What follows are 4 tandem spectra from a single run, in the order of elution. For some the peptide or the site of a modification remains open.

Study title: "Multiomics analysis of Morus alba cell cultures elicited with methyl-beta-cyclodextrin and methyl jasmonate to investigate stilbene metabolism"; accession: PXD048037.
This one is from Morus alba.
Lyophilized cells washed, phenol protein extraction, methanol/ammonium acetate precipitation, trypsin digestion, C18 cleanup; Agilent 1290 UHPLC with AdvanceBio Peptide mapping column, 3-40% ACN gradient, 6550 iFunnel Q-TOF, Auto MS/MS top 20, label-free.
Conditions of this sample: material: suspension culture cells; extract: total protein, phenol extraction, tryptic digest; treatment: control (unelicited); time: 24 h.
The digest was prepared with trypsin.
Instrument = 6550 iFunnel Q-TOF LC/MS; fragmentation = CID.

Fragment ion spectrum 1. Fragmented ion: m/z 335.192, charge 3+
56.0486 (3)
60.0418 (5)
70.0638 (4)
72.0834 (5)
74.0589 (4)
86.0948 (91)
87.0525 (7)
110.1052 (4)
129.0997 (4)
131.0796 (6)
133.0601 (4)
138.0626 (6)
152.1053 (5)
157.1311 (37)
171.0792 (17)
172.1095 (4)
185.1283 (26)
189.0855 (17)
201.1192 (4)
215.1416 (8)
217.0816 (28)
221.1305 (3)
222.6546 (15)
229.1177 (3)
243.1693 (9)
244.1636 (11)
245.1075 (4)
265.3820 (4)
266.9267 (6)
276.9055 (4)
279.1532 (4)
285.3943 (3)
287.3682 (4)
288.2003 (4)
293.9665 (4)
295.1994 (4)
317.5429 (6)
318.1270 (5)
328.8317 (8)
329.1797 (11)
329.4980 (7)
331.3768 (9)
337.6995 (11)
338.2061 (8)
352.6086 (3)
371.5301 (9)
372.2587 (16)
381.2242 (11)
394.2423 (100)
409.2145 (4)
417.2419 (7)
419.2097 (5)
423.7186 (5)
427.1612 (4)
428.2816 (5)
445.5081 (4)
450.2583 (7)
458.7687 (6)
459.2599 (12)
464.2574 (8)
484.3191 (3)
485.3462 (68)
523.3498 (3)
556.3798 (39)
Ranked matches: no confident match

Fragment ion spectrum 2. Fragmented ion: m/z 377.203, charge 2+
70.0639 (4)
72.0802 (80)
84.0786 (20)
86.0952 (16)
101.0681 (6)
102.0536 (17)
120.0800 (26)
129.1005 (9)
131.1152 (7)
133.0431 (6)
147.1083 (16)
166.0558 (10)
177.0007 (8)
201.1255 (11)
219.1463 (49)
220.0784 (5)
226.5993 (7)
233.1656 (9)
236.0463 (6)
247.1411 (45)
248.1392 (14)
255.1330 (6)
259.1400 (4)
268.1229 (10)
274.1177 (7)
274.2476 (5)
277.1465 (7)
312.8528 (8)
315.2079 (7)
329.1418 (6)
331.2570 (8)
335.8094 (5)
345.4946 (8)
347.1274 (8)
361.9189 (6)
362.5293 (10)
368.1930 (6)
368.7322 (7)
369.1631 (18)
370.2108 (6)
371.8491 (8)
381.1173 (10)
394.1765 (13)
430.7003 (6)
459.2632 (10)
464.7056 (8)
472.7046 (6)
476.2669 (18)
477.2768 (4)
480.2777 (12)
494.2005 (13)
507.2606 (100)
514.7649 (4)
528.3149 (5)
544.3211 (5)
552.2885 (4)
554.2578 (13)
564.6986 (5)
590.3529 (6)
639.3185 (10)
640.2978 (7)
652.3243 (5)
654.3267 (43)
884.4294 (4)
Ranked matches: unidentified

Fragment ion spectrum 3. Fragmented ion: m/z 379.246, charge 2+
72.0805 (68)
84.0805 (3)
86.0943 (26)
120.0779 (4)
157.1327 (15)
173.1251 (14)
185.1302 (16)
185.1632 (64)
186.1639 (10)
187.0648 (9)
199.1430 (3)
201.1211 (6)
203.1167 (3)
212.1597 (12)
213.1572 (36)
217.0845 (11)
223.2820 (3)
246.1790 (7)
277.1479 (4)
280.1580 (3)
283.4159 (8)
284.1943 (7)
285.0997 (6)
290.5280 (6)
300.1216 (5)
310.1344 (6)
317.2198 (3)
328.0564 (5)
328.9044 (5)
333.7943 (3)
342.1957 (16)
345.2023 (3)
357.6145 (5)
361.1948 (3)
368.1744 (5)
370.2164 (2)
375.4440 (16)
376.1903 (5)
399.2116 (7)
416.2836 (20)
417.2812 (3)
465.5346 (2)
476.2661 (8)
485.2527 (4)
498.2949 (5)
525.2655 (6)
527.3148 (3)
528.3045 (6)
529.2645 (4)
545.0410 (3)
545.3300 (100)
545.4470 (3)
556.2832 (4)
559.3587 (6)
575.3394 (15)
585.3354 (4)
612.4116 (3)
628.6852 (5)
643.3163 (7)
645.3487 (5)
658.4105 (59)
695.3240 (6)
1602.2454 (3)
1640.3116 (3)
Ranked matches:
1. VLEVAVK [likely]
What each peak is:
72.0805 (68) = Imm-V
84.0805 (3) = Imm-K-NH3
86.0943 (26) = Imm-L/I
120.0779 (4) = ?
157.1327 (15) = ?
173.1251 (14) = ?
185.1302 (16) = ?
185.1632 (64) = a2
186.1639 (10) = ?
187.0648 (9) = ?
199.1430 (3) = ?
201.1211 (6) = ?
203.1167 (3) = ?
212.1597 (12) = ?
213.1572 (36) = b2
217.0845 (11) = ?
223.2820 (3) = ?
246.1790 (7) = y2
277.1479 (4) = ?
280.1580 (3) = ?
283.4159 (8) = ?
284.1943 (7) = ?
285.0997 (6) = ?
290.5280 (6) = ?
300.1216 (5) = ?
310.1344 (6) = ?
317.2198 (3) = y3
328.0564 (5) = ?
328.9044 (5) = ?
333.7943 (3) = ?
342.1957 (16) = b3
345.2023 (3) = ?
357.6145 (5) = ?
361.1948 (3) = ?
368.1744 (5) = ?
370.2164 (2) = ?
375.4440 (16) = ?
376.1903 (5) = ?
399.2116 (7) = ?
416.2836 (20) = y4
417.2812 (3) = ?
465.5346 (2) = ?
476.2661 (8) = ?
485.2527 (4) = ?
498.2949 (5) = ?
525.2655 (6) = ?
527.3148 (3) = y5-H2O
528.3045 (6) = y5-NH3
529.2645 (4) = ?
545.0410 (3) = ?
545.3300 (100) = y5
545.4470 (3) = ?
556.2832 (4) = ?
559.3587 (6) = ?
575.3394 (15) = ?
585.3354 (4) = ?
612.4116 (3) = ?
628.6852 (5) = ?
643.3163 (7) = ?
645.3487 (5) = ?
658.4105 (59) = y6
695.3240 (6) = ?
1602.2454 (3) = ?
1640.3116 (3) = ?

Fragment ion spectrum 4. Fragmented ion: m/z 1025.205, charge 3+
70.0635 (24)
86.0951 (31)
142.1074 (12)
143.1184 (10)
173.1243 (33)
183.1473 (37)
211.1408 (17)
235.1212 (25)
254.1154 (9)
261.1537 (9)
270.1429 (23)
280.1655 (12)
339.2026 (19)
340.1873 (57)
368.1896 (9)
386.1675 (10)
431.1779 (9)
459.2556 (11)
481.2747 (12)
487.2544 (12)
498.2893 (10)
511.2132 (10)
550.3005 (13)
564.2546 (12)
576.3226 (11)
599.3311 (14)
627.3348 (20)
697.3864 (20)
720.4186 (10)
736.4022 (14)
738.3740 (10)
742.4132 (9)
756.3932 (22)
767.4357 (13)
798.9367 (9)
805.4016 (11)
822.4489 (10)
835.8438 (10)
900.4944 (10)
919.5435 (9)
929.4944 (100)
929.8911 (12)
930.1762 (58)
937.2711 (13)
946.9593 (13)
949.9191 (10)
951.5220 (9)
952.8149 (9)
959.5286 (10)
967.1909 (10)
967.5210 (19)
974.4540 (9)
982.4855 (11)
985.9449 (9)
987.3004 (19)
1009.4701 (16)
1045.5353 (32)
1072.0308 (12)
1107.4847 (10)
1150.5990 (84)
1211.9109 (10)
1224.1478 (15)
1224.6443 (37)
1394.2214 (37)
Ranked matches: no reliable match